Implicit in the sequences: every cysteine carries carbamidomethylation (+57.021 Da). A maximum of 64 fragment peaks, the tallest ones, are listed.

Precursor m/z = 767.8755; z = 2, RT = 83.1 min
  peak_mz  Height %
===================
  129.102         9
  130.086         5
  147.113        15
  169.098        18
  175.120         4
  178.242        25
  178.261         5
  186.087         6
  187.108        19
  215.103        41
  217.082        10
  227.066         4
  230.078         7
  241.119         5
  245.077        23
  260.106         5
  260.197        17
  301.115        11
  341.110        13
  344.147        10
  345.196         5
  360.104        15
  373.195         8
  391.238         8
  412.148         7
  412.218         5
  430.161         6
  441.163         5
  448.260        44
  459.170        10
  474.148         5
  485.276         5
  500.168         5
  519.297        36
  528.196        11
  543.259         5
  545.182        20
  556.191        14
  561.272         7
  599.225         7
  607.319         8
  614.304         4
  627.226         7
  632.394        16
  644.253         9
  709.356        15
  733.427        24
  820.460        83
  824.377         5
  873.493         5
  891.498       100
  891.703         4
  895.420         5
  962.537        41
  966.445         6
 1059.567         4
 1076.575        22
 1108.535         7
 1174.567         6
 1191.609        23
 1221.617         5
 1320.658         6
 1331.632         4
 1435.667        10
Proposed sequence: VDEDNAASTLAGMIK
Match confidence: 0.99
Elemental formula: C63H107N17O25S
Calculated mass: 1533.7345 Da
Precursor mass error: +1.3 ppm
Matched intensity: 73%
Bonds covered: 13 of 14
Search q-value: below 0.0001
Order not shown by the fragments: T9-L10
Peak identities: y9 = 891.498; y8 = 820.460; y4 = 448.260; y10 = 962.537; b2 = 215.103; y5 = 519.297; y7 = 733.427; internal-DE = 245.077; y12 = 1191.609; y11 = 1076.575; a2 = 187.108; y2 = 260.197; y1 = 147.113; internal-DED = 360.104; b5-17 = 556.191; internal-DNA = 301.115; b4 = 459.170; internal-DE-28 = 217.082; y14 = 1435.667; b3 = 344.147; y1-18 = 129.102; b6 = 644.253; y3 = 391.238; b6-17 = 627.226; internal-DN = 230.078; y13 = 1320.658; y12-17 = 1174.567; internal-NA = 186.087; y1-17 = 130.086; y9-18 = 873.493; internal-DEDN = 474.148; b4-18 = 441.163; internal-AGM = 260.106; internal-DE-18 = 227.066

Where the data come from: Taxon: Moorella thermoacetica ATCC 39073. Experimental condition: strain: ATCC 39073. Digestion enzyme: trypsin. Instrument and fragmentation method: Orbitrap Fusion Lumos, HCD.